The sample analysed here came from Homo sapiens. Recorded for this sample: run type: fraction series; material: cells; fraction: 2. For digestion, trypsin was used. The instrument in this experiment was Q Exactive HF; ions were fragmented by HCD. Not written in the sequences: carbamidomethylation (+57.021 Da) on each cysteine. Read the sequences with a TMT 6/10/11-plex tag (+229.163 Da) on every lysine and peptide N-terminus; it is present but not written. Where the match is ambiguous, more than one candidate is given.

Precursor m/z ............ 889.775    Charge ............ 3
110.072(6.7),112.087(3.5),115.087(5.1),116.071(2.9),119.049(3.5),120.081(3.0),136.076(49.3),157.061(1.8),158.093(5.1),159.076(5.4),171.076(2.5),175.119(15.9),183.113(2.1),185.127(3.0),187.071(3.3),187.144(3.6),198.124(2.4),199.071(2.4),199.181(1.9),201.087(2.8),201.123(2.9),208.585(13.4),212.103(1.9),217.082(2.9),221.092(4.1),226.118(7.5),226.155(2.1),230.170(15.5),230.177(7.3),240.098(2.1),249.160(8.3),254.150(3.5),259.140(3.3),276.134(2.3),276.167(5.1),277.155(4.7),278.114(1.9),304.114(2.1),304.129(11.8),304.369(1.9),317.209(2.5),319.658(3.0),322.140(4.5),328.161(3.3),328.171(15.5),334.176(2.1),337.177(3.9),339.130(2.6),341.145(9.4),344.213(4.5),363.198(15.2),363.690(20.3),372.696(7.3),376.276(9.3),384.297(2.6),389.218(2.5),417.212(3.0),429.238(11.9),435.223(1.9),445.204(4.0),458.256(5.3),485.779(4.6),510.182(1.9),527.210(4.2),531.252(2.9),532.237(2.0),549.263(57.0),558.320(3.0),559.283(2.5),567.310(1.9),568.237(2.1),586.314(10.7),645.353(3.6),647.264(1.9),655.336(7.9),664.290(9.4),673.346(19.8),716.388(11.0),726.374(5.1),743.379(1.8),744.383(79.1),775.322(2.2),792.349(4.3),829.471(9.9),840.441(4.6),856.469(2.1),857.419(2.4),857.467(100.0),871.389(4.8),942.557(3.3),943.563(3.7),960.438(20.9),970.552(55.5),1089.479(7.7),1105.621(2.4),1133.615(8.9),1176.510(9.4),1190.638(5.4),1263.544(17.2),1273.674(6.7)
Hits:
1. NNQSALLYGTLSSEAPQDGESTR (99%)
Chemical formula: C108[13C]4H180N31[15N]O43
Share of listed intensity explained: 80%
Backbone bonds with an ion: 20 of 22
Source protein: Complex I intermediate-associated protein 30, mitochondrial (NDUFAF1, Q9Y375)
Species: Homo sapiens
Observed mass: 2666.303 Da
Assigned peaks: 112.087 -> imm R-NH3, 136.076 -> imm Y, 158.093 -> y1-NH3, 159.076 -> int(SA), 175.119 -> y1, 183.113 -> int(LS-H2O), 185.127 -> int(AL), 187.071 -> int(GE), 198.124 -> int(PQ-CO), 199.071 -> int(SE-H2O), 201.087 -> int(EA), 201.123 -> int(LS), 217.082 -> int(SE), 221.092 -> int(YG), 226.118 -> int(PQ), 230.170 -> intact tag, 249.160 -> int(LY-CO), 259.140 -> y2-NH3, 276.167 -> y2, 277.155 -> int(LY), 304.114 -> int(SSE), 304.129 -> int(YGT-H2O), 322.140 -> int(YGT), 334.176 -> int(LYG), 341.145 -> int(PQD), 344.213 -> b1, 363.198 -> y3, 435.223 -> int(LYGT), 445.204 -> y8 2+, 458.256 -> b2, 527.210 -> int(PQDGE), 531.252 -> y5-H2O, 532.237 -> y5-NH3, 549.263 -> y5, 558.320 -> a3, 586.314 -> b3, 645.353 -> a4, 647.264 -> y6-NH3, 655.336 -> b4-H2O, 664.290 -> y6, 673.346 -> b4, 716.388 -> a5, 726.374 -> b5-H2O, 744.383 -> b5, 775.322 -> y7-NH3, 792.349 -> y7, 829.471 -> a6, 840.441 -> b6-NH3, 857.467 -> b6, 871.389 -> y8-H2O, 942.557 -> a7, 943.563 -> a7 M+1, 960.438 -> y9, 970.552 -> b7, 1089.479 -> y10, 1105.621 -> a8, 1133.615 -> b8, 1176.510 -> y11, 1190.638 -> b9, 1263.544 -> y12, 1273.674 -> b10-H2O